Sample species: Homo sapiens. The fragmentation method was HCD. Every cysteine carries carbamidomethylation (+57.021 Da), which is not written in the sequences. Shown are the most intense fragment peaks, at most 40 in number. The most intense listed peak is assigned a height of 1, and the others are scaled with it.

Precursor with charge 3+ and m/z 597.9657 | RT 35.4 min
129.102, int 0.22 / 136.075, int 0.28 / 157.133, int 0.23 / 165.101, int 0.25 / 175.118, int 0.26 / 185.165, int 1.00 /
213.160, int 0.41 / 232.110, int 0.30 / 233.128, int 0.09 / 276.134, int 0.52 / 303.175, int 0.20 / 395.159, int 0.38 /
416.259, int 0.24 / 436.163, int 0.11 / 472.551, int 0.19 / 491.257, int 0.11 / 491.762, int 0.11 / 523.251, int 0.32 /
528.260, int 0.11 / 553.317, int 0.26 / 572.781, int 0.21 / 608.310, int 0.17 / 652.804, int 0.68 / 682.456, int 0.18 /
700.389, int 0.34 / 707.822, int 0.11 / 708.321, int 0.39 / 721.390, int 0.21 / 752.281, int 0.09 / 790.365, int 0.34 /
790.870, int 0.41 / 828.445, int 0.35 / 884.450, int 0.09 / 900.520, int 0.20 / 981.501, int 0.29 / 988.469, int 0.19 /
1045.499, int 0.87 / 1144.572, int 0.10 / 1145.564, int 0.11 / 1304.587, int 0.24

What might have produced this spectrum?
  LVFQCVGCGAFHLQR 99%

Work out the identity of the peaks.
175.118 y(1) | 303.175 y(2) | 416.259 y(3) | 553.317 y(4) | 700.389 y(5) | 828.445 y(7) | 988.469 y(8) | 1045.499 y(9) | 523.251 y(9) 2+ | 1144.572 y(10) | 572.781 y(10) 2+ | 1304.587 y(11) | 652.804 y(11) 2+ | 790.365 y(13) 2+ | 213.160 b(2) | 708.321 y(12)-NH3 2+ | 185.165 a(2) | 276.134 FQ internal | 436.163 FQC internal | 790.870 y(13) 2+ isotope

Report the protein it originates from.
tRNA (guanine(26)-N(2))-dimethyltransferase (TRMT1, Q9NXH9), residues 344 to 358.

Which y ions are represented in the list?
y1, y2, y3, y4, y5, y7, y8, y9, y10, y11 and y13.

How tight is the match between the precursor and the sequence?
Error in ppm: +2.5 (calculated m/z 597.9642).